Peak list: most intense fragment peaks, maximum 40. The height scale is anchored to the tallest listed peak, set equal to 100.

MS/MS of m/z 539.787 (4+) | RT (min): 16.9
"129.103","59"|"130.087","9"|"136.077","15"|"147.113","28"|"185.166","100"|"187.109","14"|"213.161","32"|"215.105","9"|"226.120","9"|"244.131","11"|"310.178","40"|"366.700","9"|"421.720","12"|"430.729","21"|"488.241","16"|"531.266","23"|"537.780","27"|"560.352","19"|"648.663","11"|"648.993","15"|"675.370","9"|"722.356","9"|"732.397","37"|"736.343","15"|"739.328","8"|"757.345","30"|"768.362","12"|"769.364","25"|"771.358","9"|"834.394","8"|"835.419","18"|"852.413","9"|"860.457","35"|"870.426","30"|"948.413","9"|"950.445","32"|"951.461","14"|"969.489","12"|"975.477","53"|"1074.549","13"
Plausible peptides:
* VIVDKEN(-17.03)STIVDGAGDGDKIK | 35%
Fragment matches:
"129.103","59" = y1-H2O|"130.087","9" = y1-NH3|"136.077","15" = n/a|"147.113","28" = y1|"185.166","100" = a2|"187.109","14" = int VD-CO|"213.161","32" = b2|"215.105","9" = int VD|"226.120","9" = n/a|"244.131","11" = int DK|"310.178","40" = n/a|"366.700","9" = y7²⁺|"421.720","12" = y9-H2O²⁺|"430.729","21" = y9²⁺|"488.241","16" = y10²⁺|"531.266","23" = n/a|"537.780","27" = y11²⁺|"560.352","19" = n/a|"648.663","11" = y19³⁺|"648.993","15" = y19³⁺+i|"675.370","9" = y6|"722.356","9" = n/a|"732.397","37" = y7|"736.343","15" = n/a|"739.328","8" = n/a|"757.345","30" = n/a|"768.362","12" = n/a|"769.364","25" = n/a|"771.358","9" = n/a|"834.394","8" = n/a|"835.419","18" = n/a|"852.413","9" = n/a|"860.457","35" = y9|"870.426","30" = n/a|"948.413","9" = n/a|"950.445","32" = n/a|"951.461","14" = n/a|"969.489","12" = b9|"975.477","53" = y10|"1074.549","13" = y11

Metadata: Sample conditions: material: cells; genotype: wild type; treatment: electron donor: ethanol; dose: 20 mM; medium: sulfate basal medium with cobalt and vitamin B12; time: mid-exponential phase. The peptides come from proteins digested with trypsin. Acquisition details: instrument Orbitrap Exploris 480, fragmentation HCD.